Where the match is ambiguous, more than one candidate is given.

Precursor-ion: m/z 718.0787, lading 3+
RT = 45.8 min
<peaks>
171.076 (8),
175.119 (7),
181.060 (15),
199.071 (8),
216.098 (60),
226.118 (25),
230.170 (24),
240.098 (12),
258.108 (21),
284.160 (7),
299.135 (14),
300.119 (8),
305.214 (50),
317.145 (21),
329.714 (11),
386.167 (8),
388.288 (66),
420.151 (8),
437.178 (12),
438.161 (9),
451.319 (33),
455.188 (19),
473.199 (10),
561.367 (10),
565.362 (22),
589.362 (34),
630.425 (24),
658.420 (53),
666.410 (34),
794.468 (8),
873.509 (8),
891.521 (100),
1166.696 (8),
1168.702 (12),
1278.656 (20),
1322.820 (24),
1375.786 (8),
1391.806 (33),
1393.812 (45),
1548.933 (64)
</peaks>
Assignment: SQTSSIPQK(+304.21)PQTNK(+304.21), probability 99%
Chemical formula: C80[13C]14H160N22[15N]4O30; Precursor mass error: -0.1 ppm; Intensity explained: 56%; Protein match: Ubiquitin-associated protein 2-like (Ubap2l, Q80X50)
Assigned peaks: [(199.07, "b2-NH3"), (216.10, "b2"), (226.12, "int PQ"), (299.14, "b3-H2O"), (300.12, "b3-NH3"), (305.21, "intact tag"), (317.15, "b3"), (386.17, "b4-H2O"), (451.32, "y1"), (473.20, "b5-H2O"), (561.37, "int QK(+304.21)"), (565.36, "y2"), (658.42, "int PQK(+304.21)"), (666.41, "y3"), (794.47, "y4"), (873.51, "y5-H2O"), (891.52, "y5"), (1548.93, "y8")]

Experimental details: The sample was taken from Mus musculus. The sample: material: chondrocytes; extract: total protein (unenriched); fraction: 05. The protease used was trypsin. The mass spectrometer used for acquisition was Orbitrap Fusion Lumos.